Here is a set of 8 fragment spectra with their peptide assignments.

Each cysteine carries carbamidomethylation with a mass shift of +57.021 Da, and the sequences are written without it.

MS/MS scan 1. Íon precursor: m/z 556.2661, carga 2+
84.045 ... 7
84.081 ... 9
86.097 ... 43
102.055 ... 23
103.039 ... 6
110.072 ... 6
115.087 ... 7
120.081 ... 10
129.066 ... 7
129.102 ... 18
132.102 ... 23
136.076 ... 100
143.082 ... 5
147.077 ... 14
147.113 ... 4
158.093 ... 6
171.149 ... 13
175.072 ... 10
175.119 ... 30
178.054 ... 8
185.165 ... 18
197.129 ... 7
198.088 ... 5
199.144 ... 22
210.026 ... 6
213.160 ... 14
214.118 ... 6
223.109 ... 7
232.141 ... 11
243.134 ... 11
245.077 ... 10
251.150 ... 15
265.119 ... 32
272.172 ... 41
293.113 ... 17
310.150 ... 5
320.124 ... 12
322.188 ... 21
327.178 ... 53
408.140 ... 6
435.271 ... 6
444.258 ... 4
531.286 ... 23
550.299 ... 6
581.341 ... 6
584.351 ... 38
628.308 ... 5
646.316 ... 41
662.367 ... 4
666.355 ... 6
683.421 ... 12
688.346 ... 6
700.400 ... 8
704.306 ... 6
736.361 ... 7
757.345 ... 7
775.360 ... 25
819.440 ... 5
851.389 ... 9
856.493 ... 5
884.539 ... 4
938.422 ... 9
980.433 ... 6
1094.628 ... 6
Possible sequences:
- LHAIDGEDEL, secure
PTMs: none | Elemental formula: C47H74N12O19 | Precursor mass error: -1.5 ppm | Backbone bonds with an ion: 7 of 9 | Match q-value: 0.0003
Peak annotations:
84.045 ... 7 "E-H2O immonium"
84.081 ... 9 "?"
86.097 ... 43 "L/I immonium"
102.055 ... 23 "E immonium"
103.039 ... 6 "?"
110.072 ... 6 "H immonium"
115.087 ... 7 "?"
120.081 ... 10 "?"
129.066 ... 7 "?"
129.102 ... 18 "?"
132.102 ... 23 "y1"
136.076 ... 100 "?"
143.082 ... 5 "?"
147.077 ... 14 "?"
147.113 ... 4 "?"
158.093 ... 6 "?"
171.149 ... 13 "?"
175.072 ... 10 "?"
175.119 ... 30 "?"
178.054 ... 8 "?"
185.165 ... 18 "?"
197.129 ... 7 "?"
198.088 ... 5 "?"
199.144 ... 22 "?"
210.026 ... 6 "?"
213.160 ... 14 "?"
214.118 ... 6 "?"
223.109 ... 7 "?"
232.141 ... 11 "?"
243.134 ... 11 "y2-H2O"
245.077 ... 10 "?"
251.150 ... 15 "b2"
265.119 ... 32 "?"
272.172 ... 41 "?"
293.113 ... 17 "?"
310.150 ... 5 "?"
320.124 ... 12 "?"
322.188 ... 21 "b3"
327.178 ... 53 "?"
408.140 ... 6 "?"
435.271 ... 6 "b4"
444.258 ... 4 "?"
531.286 ... 23 "?"
550.299 ... 6 "b5"
581.341 ... 6 "?"
584.351 ... 38 "?"
628.308 ... 5 "?"
646.316 ... 41 "?"
662.367 ... 4 "?"
666.355 ... 6 "?"
683.421 ... 12 "?"
688.346 ... 6 "?"
700.400 ... 8 "?"
704.306 ... 6 "?"
736.361 ... 7 "b7"
757.345 ... 7 "?"
775.360 ... 25 "?"
819.440 ... 5 "?"
851.389 ... 9 "b8"
856.493 ... 5 "?"
884.539 ... 4 "?"
938.422 ... 9 "?"
980.433 ... 6 "b9"
1094.628 ... 6 "?"

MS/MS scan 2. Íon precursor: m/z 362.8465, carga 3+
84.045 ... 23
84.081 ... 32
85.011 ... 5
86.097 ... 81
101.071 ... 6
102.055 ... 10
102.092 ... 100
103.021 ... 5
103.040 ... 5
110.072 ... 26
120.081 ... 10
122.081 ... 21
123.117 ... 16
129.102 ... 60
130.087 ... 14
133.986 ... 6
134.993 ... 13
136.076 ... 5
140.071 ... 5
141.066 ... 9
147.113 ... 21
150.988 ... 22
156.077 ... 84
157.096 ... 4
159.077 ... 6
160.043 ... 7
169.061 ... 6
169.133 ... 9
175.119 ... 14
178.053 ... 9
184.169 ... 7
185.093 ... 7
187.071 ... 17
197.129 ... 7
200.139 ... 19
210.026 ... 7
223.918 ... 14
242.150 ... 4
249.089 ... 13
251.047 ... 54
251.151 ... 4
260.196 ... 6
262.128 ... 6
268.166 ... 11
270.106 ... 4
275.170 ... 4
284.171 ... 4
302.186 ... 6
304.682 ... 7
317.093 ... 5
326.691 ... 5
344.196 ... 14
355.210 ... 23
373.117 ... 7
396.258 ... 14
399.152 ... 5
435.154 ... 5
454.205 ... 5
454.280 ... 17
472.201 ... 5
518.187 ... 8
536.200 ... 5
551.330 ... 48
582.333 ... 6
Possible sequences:
- M[+15.9949]TGETPVAKH, secure
PTMs: oxidation on M1 | Elemental formula: C45H75N13O16S | Precursor mass error: +0.1 ppm | Backbone bonds with an ion: 7 of 9 | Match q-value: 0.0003
Peak annotations:
84.045 ... 23 "E-H2O immonium"
84.081 ... 32 "K-NH3 immonium"
85.011 ... 5 "?"
86.097 ... 81 "?"
101.071 ... 6 "?"
102.055 ... 10 "E immonium"
102.092 ... 100 "?"
103.021 ... 5 "?"
103.040 ... 5 "?"
110.072 ... 26 "H immonium"
120.081 ... 10 "?"
122.081 ... 21 "?"
123.117 ... 16 "?"
129.102 ... 60 "?"
130.087 ... 14 "?"
133.986 ... 6 "?"
134.993 ... 13 "?"
136.076 ... 5 "?"
140.071 ... 5 "?"
141.066 ... 9 "?"
147.113 ... 21 "?"
150.988 ... 22 "?"
156.077 ... 84 "y1"
157.096 ... 4 "?"
159.077 ... 6 "?"
160.043 ... 7 "?"
169.061 ... 6 "?"
169.133 ... 9 "?"
175.119 ... 14 "?"
178.053 ... 9 "?"
184.169 ... 7 "?"
185.093 ... 7 "b2-CH4SO"
187.071 ... 17 "?"
197.129 ... 7 "?"
200.139 ... 19 "?"
210.026 ... 7 "?"
223.918 ... 14 "?"
242.150 ... 4 "?"
249.089 ... 13 "b2"
251.047 ... 54 "?"
251.151 ... 4 "?"
260.196 ... 6 "?"
262.128 ... 6 "?"
268.166 ... 11 "int(PVA)"
270.106 ... 4 "?"
275.170 ... 4 "?"
284.171 ... 4 "y2"
302.186 ... 6 "?"
304.682 ... 7 "?"
317.093 ... 5 "?"
326.691 ... 5 "y6++"
344.196 ... 14 "?"
355.210 ... 23 "y3"
373.117 ... 7 "?"
396.258 ... 14 "int(PVAK)"
399.152 ... 5 "?"
435.154 ... 5 "b4"
454.205 ... 5 "?"
454.280 ... 17 "y4"
472.201 ... 5 "b5-CH4SO"
518.187 ... 8 "b5-H2O"
536.200 ... 5 "b5"
551.330 ... 48 "y5"
582.333 ... 6 "?"

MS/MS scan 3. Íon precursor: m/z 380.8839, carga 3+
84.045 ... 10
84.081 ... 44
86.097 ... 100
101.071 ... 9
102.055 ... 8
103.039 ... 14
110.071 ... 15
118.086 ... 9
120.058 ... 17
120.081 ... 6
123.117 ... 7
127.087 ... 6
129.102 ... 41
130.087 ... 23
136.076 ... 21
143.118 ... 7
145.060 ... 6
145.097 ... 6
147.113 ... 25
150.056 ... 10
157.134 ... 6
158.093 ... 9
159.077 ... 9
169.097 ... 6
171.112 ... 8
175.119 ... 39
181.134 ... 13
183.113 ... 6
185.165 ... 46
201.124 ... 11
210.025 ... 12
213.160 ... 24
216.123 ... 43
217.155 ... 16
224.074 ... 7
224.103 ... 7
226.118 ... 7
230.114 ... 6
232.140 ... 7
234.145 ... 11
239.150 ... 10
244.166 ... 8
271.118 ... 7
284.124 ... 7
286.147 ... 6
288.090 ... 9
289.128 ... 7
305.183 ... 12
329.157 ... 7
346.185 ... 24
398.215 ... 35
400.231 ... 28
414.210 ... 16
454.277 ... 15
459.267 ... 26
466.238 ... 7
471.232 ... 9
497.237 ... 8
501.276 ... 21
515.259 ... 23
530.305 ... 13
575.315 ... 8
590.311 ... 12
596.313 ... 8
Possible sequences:
- VRPTPGEVASK, probable
PTMs: none | Elemental formula: C49H85N15O16 | Precursor mass error: -0.0 ppm | Backbone bonds with an ion: 5 of 10 | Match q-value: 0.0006
Peak annotations:
84.045 ... 10 "E-H2O immonium"
84.081 ... 44 "K-NH3 immonium"
86.097 ... 100 "?"
101.071 ... 9 "?"
102.055 ... 8 "E immonium"
103.039 ... 14 "?"
110.071 ... 15 "?"
118.086 ... 9 "?"
120.058 ... 17 "?"
120.081 ... 6 "b2-NH3++"
123.117 ... 7 "?"
127.087 ... 6 "?"
129.102 ... 41 "y1-H2O"
130.087 ... 23 "y1-NH3"
136.076 ... 21 "?"
143.118 ... 7 "?"
145.060 ... 6 "?"
145.097 ... 6 "?"
147.113 ... 25 "y1"
150.056 ... 10 "?"
157.134 ... 6 "?"
158.093 ... 9 "?"
159.077 ... 9 "?"
169.097 ... 6 "?"
171.112 ... 8 "?"
175.119 ... 39 "?"
181.134 ... 13 "?"
183.113 ... 6 "?"
185.165 ... 46 "?"
201.124 ... 11 "?"
210.025 ... 12 "?"
213.160 ... 24 "?"
216.123 ... 43 "?"
217.155 ... 16 "?"
224.074 ... 7 "?"
224.103 ... 7 "?"
226.118 ... 7 "?"
230.114 ... 6 "?"
232.140 ... 7 "?"
234.145 ... 11 "y2"
239.150 ... 10 "b2-NH3"
244.166 ... 8 "?"
271.118 ... 7 "?"
284.124 ... 7 "?"
286.147 ... 6 "?"
288.090 ... 9 "?"
289.128 ... 7 "?"
305.183 ... 12 "y3"
329.157 ... 7 "?"
346.185 ... 24 "?"
398.215 ... 35 "?"
400.231 ... 28 "?"
414.210 ... 16 "?"
454.277 ... 15 "b4"
459.267 ... 26 "?"
466.238 ... 7 "?"
471.232 ... 9 "?"
497.237 ... 8 "?"
501.276 ... 21 "?"
515.259 ... 23 "?"
530.305 ... 13 "?"
575.315 ... 8 "?"
590.311 ... 12 "y6"
596.313 ... 8 "?"

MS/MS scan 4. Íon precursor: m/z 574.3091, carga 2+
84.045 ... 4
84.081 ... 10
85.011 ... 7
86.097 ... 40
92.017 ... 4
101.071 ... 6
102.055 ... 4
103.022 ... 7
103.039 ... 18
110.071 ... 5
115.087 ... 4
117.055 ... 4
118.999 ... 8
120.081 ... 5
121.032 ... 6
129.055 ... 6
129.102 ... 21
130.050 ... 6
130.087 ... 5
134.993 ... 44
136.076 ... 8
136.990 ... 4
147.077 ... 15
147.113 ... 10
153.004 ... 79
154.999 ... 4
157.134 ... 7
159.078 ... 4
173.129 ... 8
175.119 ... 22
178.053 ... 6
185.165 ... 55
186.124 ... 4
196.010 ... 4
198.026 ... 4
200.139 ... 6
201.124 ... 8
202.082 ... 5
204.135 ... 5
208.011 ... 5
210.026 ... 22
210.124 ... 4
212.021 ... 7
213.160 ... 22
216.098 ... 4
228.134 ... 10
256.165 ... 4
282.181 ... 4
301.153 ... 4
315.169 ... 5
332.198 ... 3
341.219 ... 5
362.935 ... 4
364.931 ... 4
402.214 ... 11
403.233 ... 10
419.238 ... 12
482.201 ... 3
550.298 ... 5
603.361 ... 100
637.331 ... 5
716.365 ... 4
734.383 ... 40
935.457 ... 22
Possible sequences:
- VISNPSFAQGK, secure
PTMs: none | Elemental formula: C51H82N14O16 | Precursor mass error: +0.3 ppm | Backbone bonds with an ion: 7 of 10 | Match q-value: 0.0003
Peak annotations:
84.045 ... 4 "Q-NH3 immonium"
84.081 ... 10 "K-NH3 immonium"
85.011 ... 7 "?"
86.097 ... 40 "L/I immonium"
92.017 ... 4 "?"
101.071 ... 6 "Q immonium"
102.055 ... 4 "?"
103.022 ... 7 "?"
103.039 ... 18 "?"
110.071 ... 5 "?"
115.087 ... 4 "?"
117.055 ... 4 "?"
118.999 ... 8 "?"
120.081 ... 5 "F immonium"
121.032 ... 6 "?"
129.055 ... 6 "?"
129.102 ... 21 "y1-H2O"
130.050 ... 6 "?"
130.087 ... 5 "y1-NH3"
134.993 ... 44 "?"
136.076 ... 8 "?"
136.990 ... 4 "?"
147.077 ... 15 "?"
147.113 ... 10 "y1"
153.004 ... 79 "?"
154.999 ... 4 "?"
157.134 ... 7 "?"
159.078 ... 4 "?"
173.129 ... 8 "?"
175.119 ... 22 "?"
178.053 ... 6 "?"
185.165 ... 55 "a2"
186.124 ... 4 "y2-H2O"
196.010 ... 4 "?"
198.026 ... 4 "?"
200.139 ... 6 "?"
201.124 ... 8 "?"
202.082 ... 5 "?"
204.135 ... 5 "y2"
208.011 ... 5 "?"
210.026 ... 22 "?"
210.124 ... 4 "?"
212.021 ... 7 "?"
213.160 ... 22 "b2"
216.098 ... 4 "?"
228.134 ... 10 "?"
256.165 ... 4 "?"
282.181 ... 4 "b3-H2O"
301.153 ... 4 "?"
315.169 ... 5 "y3-NH3"
332.198 ... 3 "?"
341.219 ... 5 "?"
362.935 ... 4 "?"
364.931 ... 4 "?"
402.214 ... 11 "?"
403.233 ... 10 "y4"
419.238 ... 12 "?"
482.201 ... 3 "?"
550.298 ... 5 "y5"
603.361 ... 100 "?"
637.331 ... 5 "y6"
716.365 ... 4 "?"
734.383 ... 40 "y7"
935.457 ... 22 "y9"

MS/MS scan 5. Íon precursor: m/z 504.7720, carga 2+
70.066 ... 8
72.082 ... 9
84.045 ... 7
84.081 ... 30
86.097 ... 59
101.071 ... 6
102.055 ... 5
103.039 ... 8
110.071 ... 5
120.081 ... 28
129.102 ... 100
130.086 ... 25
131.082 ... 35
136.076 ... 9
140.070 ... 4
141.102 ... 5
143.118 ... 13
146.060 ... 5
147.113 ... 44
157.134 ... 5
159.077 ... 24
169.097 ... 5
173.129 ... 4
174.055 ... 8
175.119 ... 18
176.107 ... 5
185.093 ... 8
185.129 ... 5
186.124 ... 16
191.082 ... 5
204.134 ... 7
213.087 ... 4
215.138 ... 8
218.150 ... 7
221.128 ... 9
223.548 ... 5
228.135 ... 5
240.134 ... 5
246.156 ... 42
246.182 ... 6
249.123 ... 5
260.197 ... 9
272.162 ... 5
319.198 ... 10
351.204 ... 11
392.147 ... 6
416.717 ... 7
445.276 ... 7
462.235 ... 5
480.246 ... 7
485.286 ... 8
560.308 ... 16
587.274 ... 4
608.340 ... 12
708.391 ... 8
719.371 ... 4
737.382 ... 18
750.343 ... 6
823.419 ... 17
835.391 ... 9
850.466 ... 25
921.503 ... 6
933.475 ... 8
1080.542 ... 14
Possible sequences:
- SALEKEFGK, secure
PTMs: none | Elemental formula: C45H73N11O15 | Precursor mass error: +0.7 ppm | Backbone bonds with an ion: 8 of 8 | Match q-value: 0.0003
Peak annotations:
70.066 ... 8 "?"
72.082 ... 9 "?"
84.045 ... 7 "E-H2O immonium"
84.081 ... 30 "K-NH3 immonium"
86.097 ... 59 "L/I immonium"
101.071 ... 6 "?"
102.055 ... 5 "E immonium"
103.039 ... 8 "?"
110.071 ... 5 "?"
120.081 ... 28 "F immonium"
129.102 ... 100 "y1-H2O"
130.086 ... 25 "y1-NH3"
131.082 ... 35 "a2"
136.076 ... 9 "?"
140.070 ... 4 "?"
141.102 ... 5 "?"
143.118 ... 13 "?"
146.060 ... 5 "?"
147.113 ... 44 "y1"
157.134 ... 5 "?"
159.077 ... 24 "b2"
169.097 ... 5 "?"
173.129 ... 4 "?"
174.055 ... 8 "?"
175.119 ... 18 "?"
176.107 ... 5 "?"
185.093 ... 8 "?"
185.129 ... 5 "?"
186.124 ... 16 "y2-H2O"
191.082 ... 5 "?"
204.134 ... 7 "y2"
213.087 ... 4 "?"
215.138 ... 8 "?"
218.150 ... 7 "?"
221.128 ... 9 "?"
223.548 ... 5 "?"
228.135 ... 5 "?"
240.134 ... 5 "?"
246.156 ... 42 "?"
246.182 ... 6 "?"
249.123 ... 5 "?"
260.197 ... 9 "?"
272.162 ... 5 "b3"
319.198 ... 10 "?"
351.204 ... 11 "y3"
392.147 ... 6 "?"
416.717 ... 7 "?"
445.276 ... 7 "?"
462.235 ... 5 "y4-H2O"
480.246 ... 7 "y4"
485.286 ... 8 "?"
560.308 ... 16 "?"
587.274 ... 4 "?"
608.340 ... 12 "y5"
708.391 ... 8 "?"
719.371 ... 4 "y6-H2O"
737.382 ... 18 "y6"
750.343 ... 6 "?"
823.419 ... 17 "?"
835.391 ... 9 "?"
850.466 ... 25 "y7"
921.503 ... 6 "y8"
933.475 ... 8 "?"
1080.542 ... 14 "?"

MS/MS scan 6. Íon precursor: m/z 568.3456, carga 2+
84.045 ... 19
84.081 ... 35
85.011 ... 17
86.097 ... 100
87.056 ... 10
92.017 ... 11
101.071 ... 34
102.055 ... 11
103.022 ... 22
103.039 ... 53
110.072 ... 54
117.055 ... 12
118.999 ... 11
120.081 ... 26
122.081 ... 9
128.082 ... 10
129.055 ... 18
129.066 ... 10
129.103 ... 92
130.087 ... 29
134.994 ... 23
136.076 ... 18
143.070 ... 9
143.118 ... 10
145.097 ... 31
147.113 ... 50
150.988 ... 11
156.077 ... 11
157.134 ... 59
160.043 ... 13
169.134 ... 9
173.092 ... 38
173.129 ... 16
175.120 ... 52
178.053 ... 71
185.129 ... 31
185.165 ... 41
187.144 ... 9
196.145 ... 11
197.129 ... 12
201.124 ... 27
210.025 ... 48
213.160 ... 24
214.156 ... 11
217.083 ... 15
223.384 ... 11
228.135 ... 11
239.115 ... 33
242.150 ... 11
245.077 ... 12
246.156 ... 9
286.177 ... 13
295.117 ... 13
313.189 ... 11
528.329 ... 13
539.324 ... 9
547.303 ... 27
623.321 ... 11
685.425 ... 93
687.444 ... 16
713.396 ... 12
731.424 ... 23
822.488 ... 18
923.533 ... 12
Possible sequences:
- VITHPIAGTVK, probable
PTMs: none | Elemental formula: C52H90N14O14 | Precursor mass error: +0.5 ppm | Backbone bonds with an ion: 4 of 10 | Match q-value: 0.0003
Peak annotations:
84.045 ... 19 "?"
84.081 ... 35 "K-NH3 immonium"
85.011 ... 17 "?"
86.097 ... 100 "L/I immonium"
87.056 ... 10 "?"
92.017 ... 11 "?"
101.071 ... 34 "?"
102.055 ... 11 "?"
103.022 ... 22 "?"
103.039 ... 53 "?"
110.072 ... 54 "H immonium"
117.055 ... 12 "?"
118.999 ... 11 "?"
120.081 ... 26 "?"
122.081 ... 9 "?"
128.082 ... 10 "?"
129.055 ... 18 "?"
129.066 ... 10 "?"
129.103 ... 92 "y1-H2O"
130.087 ... 29 "y1-NH3"
134.994 ... 23 "?"
136.076 ... 18 "?"
143.070 ... 9 "?"
143.118 ... 10 "?"
145.097 ... 31 "?"
147.113 ... 50 "y1"
150.988 ... 11 "?"
156.077 ... 11 "?"
157.134 ... 59 "?"
160.043 ... 13 "?"
169.134 ... 9 "?"
173.092 ... 38 "?"
173.129 ... 16 "?"
175.120 ... 52 "?"
178.053 ... 71 "?"
185.129 ... 31 "?"
185.165 ... 41 "a2"
187.144 ... 9 "?"
196.145 ... 11 "?"
197.129 ... 12 "?"
201.124 ... 27 "?"
210.025 ... 48 "?"
213.160 ... 24 "b2"
214.156 ... 11 "?"
217.083 ... 15 "?"
223.384 ... 11 "?"
228.135 ... 11 "?"
239.115 ... 33 "?"
242.150 ... 11 "int(IAG)"
245.077 ... 12 "?"
246.156 ... 9 "?"
286.177 ... 13 "y6-NH3++"
295.117 ... 13 "?"
313.189 ... 11 "?"
528.329 ... 13 "?"
539.324 ... 9 "?"
547.303 ... 27 "?"
623.321 ... 11 "?"
685.425 ... 93 "y7"
687.444 ... 16 "?"
713.396 ... 12 "?"
731.424 ... 23 "?"
822.488 ... 18 "y8"
923.533 ... 12 "y9"

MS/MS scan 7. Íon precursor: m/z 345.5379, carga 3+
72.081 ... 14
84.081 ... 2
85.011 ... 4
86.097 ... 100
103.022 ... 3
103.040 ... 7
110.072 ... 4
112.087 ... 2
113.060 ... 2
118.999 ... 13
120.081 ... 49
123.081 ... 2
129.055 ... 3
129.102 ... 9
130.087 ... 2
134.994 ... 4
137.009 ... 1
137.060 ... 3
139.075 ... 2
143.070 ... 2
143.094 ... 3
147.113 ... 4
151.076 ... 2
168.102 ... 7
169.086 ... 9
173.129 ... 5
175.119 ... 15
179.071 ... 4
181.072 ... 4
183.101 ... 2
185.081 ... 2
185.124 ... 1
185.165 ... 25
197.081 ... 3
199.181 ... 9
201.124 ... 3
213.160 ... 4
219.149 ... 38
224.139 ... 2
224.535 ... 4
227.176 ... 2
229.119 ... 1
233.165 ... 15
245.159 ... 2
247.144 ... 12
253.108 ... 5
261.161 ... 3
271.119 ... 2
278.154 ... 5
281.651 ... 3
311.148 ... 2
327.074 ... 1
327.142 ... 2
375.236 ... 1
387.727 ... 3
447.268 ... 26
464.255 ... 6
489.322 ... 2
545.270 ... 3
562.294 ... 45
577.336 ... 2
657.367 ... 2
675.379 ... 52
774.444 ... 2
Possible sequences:
- IFVIDGSKR, secure
PTMs: none | Elemental formula: C47H79N13O13 | Precursor mass error: -0.2 ppm | Backbone bonds with an ion: 5 of 8 | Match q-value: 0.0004
Peak annotations:
72.081 ... 14 "V immonium"
84.081 ... 2 "K-NH3 immonium"
85.011 ... 4 "?"
86.097 ... 100 "L/I immonium"
103.022 ... 3 "?"
103.040 ... 7 "?"
110.072 ... 4 "?"
112.087 ... 2 "R-NH3 immonium"
113.060 ... 2 "?"
118.999 ... 13 "?"
120.081 ... 49 "F immonium"
123.081 ... 2 "?"
129.055 ... 3 "?"
129.102 ... 9 "?"
130.087 ... 2 "?"
134.994 ... 4 "?"
137.009 ... 1 "?"
137.060 ... 3 "?"
139.075 ... 2 "?"
143.070 ... 2 "?"
143.094 ... 3 "?"
147.113 ... 4 "?"
151.076 ... 2 "?"
168.102 ... 7 "?"
169.086 ... 9 "?"
173.129 ... 5 "?"
175.119 ... 15 "y1"
179.071 ... 4 "?"
181.072 ... 4 "?"
183.101 ... 2 "?"
185.081 ... 2 "?"
185.124 ... 1 "?"
185.165 ... 25 "int(VI-CO)"
197.081 ... 3 "?"
199.181 ... 9 "?"
201.124 ... 3 "int(ID-CO)"
213.160 ... 4 "int(VI)"
219.149 ... 38 "int(FV-CO)"
224.139 ... 2 "y4++"
224.535 ... 4 "?"
227.176 ... 2 "?"
229.119 ... 1 "int(ID)"
233.165 ... 15 "a2"
245.159 ... 2 "?"
247.144 ... 12 "int(FV)"
253.108 ... 5 "?"
261.161 ... 3 "b2"
271.119 ... 2 "?"
278.154 ... 5 "?"
281.651 ... 3 "y5++"
311.148 ... 2 "?"
327.074 ... 1 "?"
327.142 ... 2 "?"
375.236 ... 1 "?"
387.727 ... 3 "y7++"
447.268 ... 26 "y4"
464.255 ... 6 "?"
489.322 ... 2 "?"
545.270 ... 3 "y5-NH3"
562.294 ... 45 "y5"
577.336 ... 2 "?"
657.367 ... 2 "y6-H2O"
675.379 ... 52 "y6"
774.444 ... 2 "y7"

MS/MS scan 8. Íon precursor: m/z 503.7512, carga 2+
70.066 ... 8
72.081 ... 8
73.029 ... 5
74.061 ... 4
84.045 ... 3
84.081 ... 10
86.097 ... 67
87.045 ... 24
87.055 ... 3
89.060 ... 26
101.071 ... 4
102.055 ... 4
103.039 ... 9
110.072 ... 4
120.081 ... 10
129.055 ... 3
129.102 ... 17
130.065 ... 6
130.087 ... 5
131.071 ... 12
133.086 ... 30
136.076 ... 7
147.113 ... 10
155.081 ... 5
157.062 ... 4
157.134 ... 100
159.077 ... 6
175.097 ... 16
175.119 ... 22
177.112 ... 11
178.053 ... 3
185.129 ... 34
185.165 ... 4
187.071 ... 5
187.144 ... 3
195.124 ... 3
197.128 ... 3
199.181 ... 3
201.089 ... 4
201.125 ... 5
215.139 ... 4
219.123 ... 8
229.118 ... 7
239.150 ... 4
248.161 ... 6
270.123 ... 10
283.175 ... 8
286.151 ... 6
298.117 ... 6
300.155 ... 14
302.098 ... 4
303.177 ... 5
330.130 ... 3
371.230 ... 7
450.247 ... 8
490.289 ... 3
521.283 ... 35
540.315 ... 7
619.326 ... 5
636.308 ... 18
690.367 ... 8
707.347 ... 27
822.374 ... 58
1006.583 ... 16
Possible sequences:
- ALDADAFQR, secure
PTMs: none | Elemental formula: C43H67N13O15 | Precursor mass error: -0.1 ppm | Backbone bonds with an ion: 7 of 8 | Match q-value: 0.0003
Peak annotations:
70.066 ... 8 "?"
72.081 ... 8 "?"
73.029 ... 5 "?"
74.061 ... 4 "?"
84.045 ... 3 "Q-NH3 immonium"
84.081 ... 10 "?"
86.097 ... 67 "L/I immonium"
87.045 ... 24 "?"
87.055 ... 3 "?"
89.060 ... 26 "?"
101.071 ... 4 "Q immonium"
102.055 ... 4 "?"
103.039 ... 9 "?"
110.072 ... 4 "?"
120.081 ... 10 "F immonium"
129.055 ... 3 "?"
129.102 ... 17 "?"
130.065 ... 6 "?"
130.087 ... 5 "?"
131.071 ... 12 "?"
133.086 ... 30 "?"
136.076 ... 7 "?"
147.113 ... 10 "?"
155.081 ... 5 "?"
157.062 ... 4 "?"
157.134 ... 100 "a2"
159.077 ... 6 "int(DA-CO)"
175.097 ... 16 "?"
175.119 ... 22 "y1"
177.112 ... 11 "?"
178.053 ... 3 "?"
185.129 ... 34 "b2"
185.165 ... 4 "?"
187.071 ... 5 "int(DA)"
187.144 ... 3 "?"
195.124 ... 3 "?"
197.128 ... 3 "?"
199.181 ... 3 "?"
201.089 ... 4 "?"
201.125 ... 5 "int(LD-CO)"
215.139 ... 4 "?"
219.123 ... 8 "?"
229.118 ... 7 "int(LD)"
239.150 ... 4 "?"
248.161 ... 6 "?"
270.123 ... 10 "?"
283.175 ... 8 "?"
286.151 ... 6 "y2-NH3"
298.117 ... 6 "?"
300.155 ... 14 "b3"
302.098 ... 4 "int(DAD)"
303.177 ... 5 "y2"
330.130 ... 3 "?"
371.230 ... 7 "?"
450.247 ... 8 "y3"
490.289 ... 3 "?"
521.283 ... 35 "y4"
540.315 ... 7 "?"
619.326 ... 5 "?"
636.308 ... 18 "y5"
690.367 ... 8 "?"
707.347 ... 27 "y6"
822.374 ... 58 "y7"
1006.583 ... 16 "?"

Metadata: The study covers Chlamydomonas reinhardtii and Saccharomyces cerevisiae. Digestion of the proteins employed trypsin. Which instrument? Q Exactive HF. Fragments with a clear isotope pattern were recalculated as singly charged ions.